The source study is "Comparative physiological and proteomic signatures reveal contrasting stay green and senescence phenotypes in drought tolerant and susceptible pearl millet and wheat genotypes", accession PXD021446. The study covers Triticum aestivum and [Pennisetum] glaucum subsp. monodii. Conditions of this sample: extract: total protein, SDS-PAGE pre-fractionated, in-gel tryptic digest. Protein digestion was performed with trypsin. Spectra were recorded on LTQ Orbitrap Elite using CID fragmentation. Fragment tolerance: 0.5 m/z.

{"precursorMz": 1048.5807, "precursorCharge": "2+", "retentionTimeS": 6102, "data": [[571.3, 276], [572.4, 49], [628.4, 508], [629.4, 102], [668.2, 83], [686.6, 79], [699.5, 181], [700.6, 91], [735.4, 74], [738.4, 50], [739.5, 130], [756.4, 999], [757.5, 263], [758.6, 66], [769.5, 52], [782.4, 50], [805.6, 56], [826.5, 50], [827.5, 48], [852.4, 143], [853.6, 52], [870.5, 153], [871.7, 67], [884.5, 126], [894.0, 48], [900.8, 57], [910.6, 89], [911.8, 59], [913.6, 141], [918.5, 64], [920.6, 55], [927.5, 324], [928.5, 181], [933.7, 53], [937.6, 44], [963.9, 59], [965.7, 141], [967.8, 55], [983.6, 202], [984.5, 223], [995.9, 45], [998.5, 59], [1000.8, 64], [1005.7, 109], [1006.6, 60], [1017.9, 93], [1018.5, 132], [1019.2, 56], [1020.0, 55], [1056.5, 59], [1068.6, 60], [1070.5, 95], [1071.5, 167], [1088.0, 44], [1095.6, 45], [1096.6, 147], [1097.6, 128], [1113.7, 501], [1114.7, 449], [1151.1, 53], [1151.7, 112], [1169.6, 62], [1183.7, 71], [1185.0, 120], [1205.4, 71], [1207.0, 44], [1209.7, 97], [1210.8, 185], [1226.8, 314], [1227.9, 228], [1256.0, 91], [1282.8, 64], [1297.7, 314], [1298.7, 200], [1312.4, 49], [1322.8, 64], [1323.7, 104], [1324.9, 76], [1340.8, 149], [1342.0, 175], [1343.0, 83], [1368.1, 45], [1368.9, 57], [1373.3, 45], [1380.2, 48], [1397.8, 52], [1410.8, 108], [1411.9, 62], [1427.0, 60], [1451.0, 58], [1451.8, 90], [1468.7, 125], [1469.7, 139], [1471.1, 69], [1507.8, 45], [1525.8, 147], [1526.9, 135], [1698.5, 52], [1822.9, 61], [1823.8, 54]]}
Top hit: ITADEGVLALWK(carb)GAGPTVVR [90%]
Calculated mass: 2095.1426 Da | Mass error: +2.0 ppm | Share of listed intensity explained: 65% | Backbone bonds with an ion: 10 of 19 | Protein: Uncharacterized protein (CFC21_006113, A0A9R1IVD6) | Order not fixed by the main ion series: I1-V7, P16-V18, V19-R20
Annotated peaks:
571.3  y5
572.4  y5 iso1
628.4  y6
629.4  y6 iso1
699.5  y7
700.6  y7 iso1
738.4  y8-H2O
739.5  y8-NH3
756.4  y8
757.5  y8 iso1
852.4  b9-H2O
870.5  b9
871.7  b9 iso1
910.6  y9-NH3
911.8  y9-NH3 iso1
927.5  y9
928.5  y9 iso1
983.6  b10
1095.6  y10-H2O
1096.6  y10-NH3
1097.6  y10-NH3 iso1
1113.7  y10
1114.7  y10 iso1
1151.7  b11-H2O
1169.6  b11
1209.7  y11-NH3
1226.8  y11
1227.9  y11 iso1
1297.7  y12
1298.7  y12 iso1
1322.8  b12-H2O
1323.7  b12-NH3
1340.8  b12
1397.8  b13
1410.8  y13
1411.9  y13 iso1
1451.8  b14-NH3
1468.7  b14
1469.7  b14 iso1
1507.8  b15-H2O
1525.8  b15
1526.9  b15 iso1
1822.9  b18
1823.8  b18 iso1